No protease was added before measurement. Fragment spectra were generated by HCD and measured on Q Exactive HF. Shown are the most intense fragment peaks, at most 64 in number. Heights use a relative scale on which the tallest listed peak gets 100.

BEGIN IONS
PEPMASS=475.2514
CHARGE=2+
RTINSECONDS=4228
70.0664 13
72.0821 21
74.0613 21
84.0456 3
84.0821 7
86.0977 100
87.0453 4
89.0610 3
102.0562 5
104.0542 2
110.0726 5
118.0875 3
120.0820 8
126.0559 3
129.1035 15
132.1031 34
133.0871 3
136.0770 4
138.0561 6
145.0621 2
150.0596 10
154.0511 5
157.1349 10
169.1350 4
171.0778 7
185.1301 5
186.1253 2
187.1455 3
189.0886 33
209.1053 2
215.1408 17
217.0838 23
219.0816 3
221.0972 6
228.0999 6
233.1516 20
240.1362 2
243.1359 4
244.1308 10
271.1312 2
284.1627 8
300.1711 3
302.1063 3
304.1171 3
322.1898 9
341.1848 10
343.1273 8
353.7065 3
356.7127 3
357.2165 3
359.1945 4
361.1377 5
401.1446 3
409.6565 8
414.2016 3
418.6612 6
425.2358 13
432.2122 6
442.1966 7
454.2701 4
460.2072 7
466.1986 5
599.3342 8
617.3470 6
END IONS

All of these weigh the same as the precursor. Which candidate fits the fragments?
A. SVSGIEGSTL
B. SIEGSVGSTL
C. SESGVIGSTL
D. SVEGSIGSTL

SESGVIGSTL (C).

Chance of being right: 99%
Assigned peaks:
86.10: immonium L/I
132.10: y1+
189.09: a2+
217.08: b2+
74.06: immonium T
72.08: immonium V
233.15: y2+
215.14: y2-H2O+
244.13: int. SGV
343.13: b4-H2O+
460.21: b5+
442.20: b5-H2O+
432.21: a5+
102.06: immonium E
361.14: b4+
359.19: y4-H2O+
84.05: immonium E-H2O
357.22: int. SGVI
304.12: b3+
145.06: int. SG